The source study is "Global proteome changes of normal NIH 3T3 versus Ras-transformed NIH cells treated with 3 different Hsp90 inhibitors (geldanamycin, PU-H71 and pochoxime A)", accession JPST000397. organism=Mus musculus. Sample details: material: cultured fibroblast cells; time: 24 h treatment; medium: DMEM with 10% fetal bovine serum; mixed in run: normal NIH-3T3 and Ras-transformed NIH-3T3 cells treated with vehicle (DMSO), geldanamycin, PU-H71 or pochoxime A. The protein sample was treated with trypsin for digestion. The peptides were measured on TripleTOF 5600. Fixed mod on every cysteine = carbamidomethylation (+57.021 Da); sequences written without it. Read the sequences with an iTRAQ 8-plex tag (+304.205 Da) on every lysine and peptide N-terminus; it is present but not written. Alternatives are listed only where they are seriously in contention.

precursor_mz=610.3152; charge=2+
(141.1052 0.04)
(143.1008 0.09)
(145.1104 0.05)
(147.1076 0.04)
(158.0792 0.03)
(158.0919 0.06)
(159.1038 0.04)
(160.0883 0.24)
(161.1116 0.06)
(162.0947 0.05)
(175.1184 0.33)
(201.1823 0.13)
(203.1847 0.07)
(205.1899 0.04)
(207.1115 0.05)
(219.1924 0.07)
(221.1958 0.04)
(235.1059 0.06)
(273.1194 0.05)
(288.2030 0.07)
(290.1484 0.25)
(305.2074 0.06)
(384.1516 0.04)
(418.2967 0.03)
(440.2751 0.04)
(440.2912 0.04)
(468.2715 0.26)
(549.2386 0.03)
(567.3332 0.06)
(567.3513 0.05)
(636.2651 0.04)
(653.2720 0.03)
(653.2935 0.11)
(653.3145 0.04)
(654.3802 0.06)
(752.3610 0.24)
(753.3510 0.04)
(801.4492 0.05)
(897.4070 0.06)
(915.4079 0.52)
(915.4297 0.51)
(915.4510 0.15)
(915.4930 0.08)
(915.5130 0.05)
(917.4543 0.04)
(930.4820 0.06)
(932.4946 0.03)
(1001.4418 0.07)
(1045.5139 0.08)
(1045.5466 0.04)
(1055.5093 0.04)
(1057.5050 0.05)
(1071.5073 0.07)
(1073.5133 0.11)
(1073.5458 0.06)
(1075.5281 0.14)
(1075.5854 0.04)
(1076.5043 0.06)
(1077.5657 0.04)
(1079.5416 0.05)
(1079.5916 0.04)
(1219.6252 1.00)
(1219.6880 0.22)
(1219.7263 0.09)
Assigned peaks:
- y1 +R, 175.1184
- y2 +D, 290.1484
- y5 +SFE, 653.2935
- y6 +V, 752.3610
- b1 +Y, 468.2715
- b2 +V, 567.3513
- b3 +S, 654.3802
- b4 +F, 801.4492
- b5 +E, 930.4820
- b6 +D, 1045.5139
- y1-NH3, 158.0919
- y2-NH3, 273.1194
- y4-NH3, 549.2386
- y5-NH3, 636.2651
- a1, 440.2751
- parent, 1219.6252
Putative peptide: YVSFEDR
Estimated probability: 99%
Mods: only the fixed ones | Calculated mass: 1218.6188 Da | Explained intensity: 40% | Backbone bonds with an ion: 6 of 6 | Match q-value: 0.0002 | Species: Mus musculus | Order not shown by the fragments: none